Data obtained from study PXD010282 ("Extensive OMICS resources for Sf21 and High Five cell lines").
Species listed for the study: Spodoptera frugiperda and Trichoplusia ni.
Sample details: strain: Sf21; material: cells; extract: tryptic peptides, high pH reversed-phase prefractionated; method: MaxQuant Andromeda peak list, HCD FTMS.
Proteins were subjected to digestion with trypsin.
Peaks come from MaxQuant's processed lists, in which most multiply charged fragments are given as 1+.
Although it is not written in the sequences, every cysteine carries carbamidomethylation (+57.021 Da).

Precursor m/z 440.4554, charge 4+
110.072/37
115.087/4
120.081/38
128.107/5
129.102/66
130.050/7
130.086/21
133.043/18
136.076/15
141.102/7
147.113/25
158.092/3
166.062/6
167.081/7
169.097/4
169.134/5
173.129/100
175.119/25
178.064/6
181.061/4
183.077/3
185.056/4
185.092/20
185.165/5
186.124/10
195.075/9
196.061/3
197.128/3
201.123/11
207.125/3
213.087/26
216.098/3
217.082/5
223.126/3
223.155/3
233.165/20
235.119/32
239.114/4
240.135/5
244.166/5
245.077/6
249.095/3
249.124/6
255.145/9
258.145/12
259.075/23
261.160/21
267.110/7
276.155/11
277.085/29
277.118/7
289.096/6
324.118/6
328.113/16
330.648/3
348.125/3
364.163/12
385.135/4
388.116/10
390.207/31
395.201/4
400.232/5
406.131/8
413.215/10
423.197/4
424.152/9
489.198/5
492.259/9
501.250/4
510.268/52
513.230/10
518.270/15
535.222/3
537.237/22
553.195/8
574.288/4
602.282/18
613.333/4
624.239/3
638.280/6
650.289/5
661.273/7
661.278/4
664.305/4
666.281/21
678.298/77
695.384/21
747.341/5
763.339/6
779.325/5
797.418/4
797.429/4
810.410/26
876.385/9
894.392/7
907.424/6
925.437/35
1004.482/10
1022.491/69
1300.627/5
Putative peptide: IFEM(+15.99)EAPDDGKPHEK (0.99)
Mods: oxidation on M4
Mass error: -0.3 ppm
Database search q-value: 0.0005
Order not shown by the fragments: I1-F2, E3-M4, G10-K11
Fragment matches: {"1022.491": "y(9)", "129.102": "y(1)-H2O", "510.268": "y(4)", "120.081": "Imm-F", "110.072": "Imm-H", "925.437": "y(8)", "810.410": "y(7)", "147.113": "y(1)", "537.237": "b(4)", "666.281": "b(5)", "130.086": "y(1)-NH3", "695.384": "y(6)", "261.160": "b(2)", "233.165": "a(2)", "602.282": "b(5)-CH4SO", "328.113": "PDD internal", "258.145": "y(2)-H2O", "364.163": "PHE internal", "276.155": "y(2)", "388.116": "EM(+15.99)E-H2O internal", "413.215": "y(3)", "1004.482": "y(9)-H2O", "513.230": "PDDGK internal", "424.152": "FEM(+15.99) internal", "492.259": "y(4)-H2O", "406.131": "EM(+15.99)E internal", "553.195": "FEM(+15.99)E internal", "907.424": "y(8)-H2O", "385.135": "PDDG internal", "395.201": "y(3)-H2O", "348.125": "M(+15.99)EA internal"}